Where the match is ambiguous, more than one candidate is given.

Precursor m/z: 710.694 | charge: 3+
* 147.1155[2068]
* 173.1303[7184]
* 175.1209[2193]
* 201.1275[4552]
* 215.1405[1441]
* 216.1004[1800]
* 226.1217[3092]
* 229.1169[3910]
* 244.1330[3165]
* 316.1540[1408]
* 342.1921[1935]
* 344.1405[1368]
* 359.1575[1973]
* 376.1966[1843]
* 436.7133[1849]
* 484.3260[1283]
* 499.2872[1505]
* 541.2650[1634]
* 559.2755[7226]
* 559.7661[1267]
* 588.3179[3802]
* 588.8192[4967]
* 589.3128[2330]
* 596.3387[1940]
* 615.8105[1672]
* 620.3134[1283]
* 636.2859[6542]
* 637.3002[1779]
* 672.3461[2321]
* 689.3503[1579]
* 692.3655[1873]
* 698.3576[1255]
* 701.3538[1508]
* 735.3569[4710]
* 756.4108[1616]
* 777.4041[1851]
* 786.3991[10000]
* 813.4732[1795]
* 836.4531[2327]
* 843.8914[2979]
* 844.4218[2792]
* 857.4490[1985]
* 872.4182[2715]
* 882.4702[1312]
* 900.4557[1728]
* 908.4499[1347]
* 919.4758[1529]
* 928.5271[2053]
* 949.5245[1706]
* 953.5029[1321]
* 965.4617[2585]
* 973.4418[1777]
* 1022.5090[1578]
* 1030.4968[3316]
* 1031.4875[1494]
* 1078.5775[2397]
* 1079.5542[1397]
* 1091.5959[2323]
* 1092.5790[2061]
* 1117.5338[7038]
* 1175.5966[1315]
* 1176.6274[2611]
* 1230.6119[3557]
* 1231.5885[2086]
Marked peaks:
175.12: y(1) +R
376.20: y(4) +GSG
636.29: y(6) +ME
735.36: y(7) +V
872.42: y(8) +H
436.71: y(8)++
973.44: y(9) +T
1030.50: y(10) +G
1117.53: y(11) +S
1230.61: y(12) +L
615.81: y(12)++
672.35: y(13)++ +L
786.40: y(15)++ +PM
843.89: y(16)++ +D
965.46: y(18)++ +DK
201.13: b(2) +SL
316.15: b(3) +D
559.28: b(5) +KD
900.46: b(8) +PML
698.36: b(13)++
777.40: y(15)-H2O++
541.27: b(5)-H2O
689.35: b(13)-H2O++
173.13: a(2)
244.13: internal DK
359.16: internal DKD
First choice: SLDKDPMLLSGTHVMEGSGR - very high, 99%
Theoretical neutral mass: 2129.0245 Da; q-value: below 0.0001; Source protein: Plasma membrane calcium-transporting ATPase 4 (ATP2B4, P23634); Taxon: Homo sapiens; Order taken from the database: S1-L2, P6-M7, M15-E16, G17-G19

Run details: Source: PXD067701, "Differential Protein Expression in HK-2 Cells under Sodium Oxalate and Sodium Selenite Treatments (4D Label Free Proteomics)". Organism: Homo sapiens. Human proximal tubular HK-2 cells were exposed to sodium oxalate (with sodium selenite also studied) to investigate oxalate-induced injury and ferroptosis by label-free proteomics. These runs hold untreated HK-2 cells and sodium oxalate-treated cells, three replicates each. Sample conditions: strain: HK-2; material: cells; treatment: sodium oxalate. The enzyme used for digestion was trypsin. MS/MS on Q Exactive, fragmentation by HCD.